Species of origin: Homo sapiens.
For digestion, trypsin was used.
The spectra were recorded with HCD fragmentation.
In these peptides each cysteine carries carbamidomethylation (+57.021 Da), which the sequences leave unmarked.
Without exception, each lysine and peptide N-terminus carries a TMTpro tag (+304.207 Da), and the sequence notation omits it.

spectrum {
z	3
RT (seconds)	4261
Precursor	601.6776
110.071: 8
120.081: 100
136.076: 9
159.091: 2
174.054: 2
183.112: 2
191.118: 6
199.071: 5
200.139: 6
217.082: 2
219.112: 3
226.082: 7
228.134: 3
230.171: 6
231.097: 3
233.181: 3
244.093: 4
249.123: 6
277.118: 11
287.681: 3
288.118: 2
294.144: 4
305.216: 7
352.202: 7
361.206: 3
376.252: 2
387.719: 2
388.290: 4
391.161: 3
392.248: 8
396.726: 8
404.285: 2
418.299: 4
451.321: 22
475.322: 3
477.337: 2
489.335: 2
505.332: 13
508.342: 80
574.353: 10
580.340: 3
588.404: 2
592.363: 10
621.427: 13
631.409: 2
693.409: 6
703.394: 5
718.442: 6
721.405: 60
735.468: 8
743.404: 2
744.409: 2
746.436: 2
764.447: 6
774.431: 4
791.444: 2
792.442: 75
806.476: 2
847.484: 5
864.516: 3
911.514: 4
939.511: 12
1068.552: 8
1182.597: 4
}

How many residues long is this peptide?
11 residues long.

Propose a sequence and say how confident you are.
SLSEAFENLGK
Certainty: 99%

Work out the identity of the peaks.
Imm-F: 120.081
internal-AF-CO: 191.118
internal-SE-H2O: 199.071
internal-NL-CO: 200.139
internal-SE: 217.082
internal-AF: 219.112
internal-EN-H2O: 226.082
internal-NL: 228.134
internal-EN: 244.093
internal-FE-CO: 249.123
internal-FE: 277.118
internal-SEA: 288.118
cleaved tag: 305.216
internal-FEN: 391.161
b1: 392.248
y1: 451.321
a2: 477.337
b2: 505.332
y2: 508.342
b3-H2O: 574.353
b3: 592.363
y3: 621.427
a4: 693.409
b4-H2O: 703.394
y4-NH3: 718.442
b4: 721.405
y4: 735.468
a5: 764.447
b5-H2O: 774.431
b5: 792.442
y5-NH3: 847.484
y5: 864.516
a6: 911.514
b6: 939.511
b7: 1068.552
b8: 1182.597